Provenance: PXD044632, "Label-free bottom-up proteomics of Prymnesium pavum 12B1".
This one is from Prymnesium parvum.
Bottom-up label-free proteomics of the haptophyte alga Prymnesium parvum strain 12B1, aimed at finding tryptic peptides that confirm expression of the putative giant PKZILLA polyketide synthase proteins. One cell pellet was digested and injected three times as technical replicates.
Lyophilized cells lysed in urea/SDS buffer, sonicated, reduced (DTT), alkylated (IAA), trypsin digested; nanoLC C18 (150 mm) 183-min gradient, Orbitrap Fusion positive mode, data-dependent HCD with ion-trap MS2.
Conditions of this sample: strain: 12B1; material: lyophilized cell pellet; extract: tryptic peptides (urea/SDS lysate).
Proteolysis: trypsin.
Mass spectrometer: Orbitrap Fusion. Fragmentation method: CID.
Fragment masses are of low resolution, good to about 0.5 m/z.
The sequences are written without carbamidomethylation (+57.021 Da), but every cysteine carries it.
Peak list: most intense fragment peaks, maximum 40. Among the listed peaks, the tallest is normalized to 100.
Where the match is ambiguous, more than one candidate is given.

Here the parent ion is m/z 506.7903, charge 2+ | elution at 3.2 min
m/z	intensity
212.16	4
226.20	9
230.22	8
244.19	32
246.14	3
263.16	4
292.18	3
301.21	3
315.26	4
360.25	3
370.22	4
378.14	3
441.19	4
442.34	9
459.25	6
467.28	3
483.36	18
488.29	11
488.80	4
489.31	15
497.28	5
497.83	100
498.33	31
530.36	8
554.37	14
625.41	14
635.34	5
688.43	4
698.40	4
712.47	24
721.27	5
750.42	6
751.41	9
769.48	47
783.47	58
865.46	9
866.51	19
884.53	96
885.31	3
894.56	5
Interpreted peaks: 244.19 (y2); 315.26 (y3); 483.36 (y5); 554.37 (y6); 625.41 (y7); 712.47 (y8); 783.47 (y9); 884.53 (y10); 230.22 (b2); 301.21 (b3); 459.25 (b5); 530.36 (b6); 698.40 (b8); 769.48 (b9); 866.51 (b10); 226.20 (y2-18); 212.16 (b2-18); 370.22 (b4-18); 441.19 (b5-18); 442.34 (b5-17); 751.41 (b9-18); 360.25 (a4); 497.83 (prec-18^2)
Peptide: KTASAAPAAPK
Assignment confidence: secure
Runners-up: none
Modifications: none
Calculated monoisotopic mass: 1011.5713 Da
Cleavages seen: 9 of 10
Protein's organism: Prymnesium parvum
Observed mass: 1011.566 Da
Order not shown by the fragments: P7-A8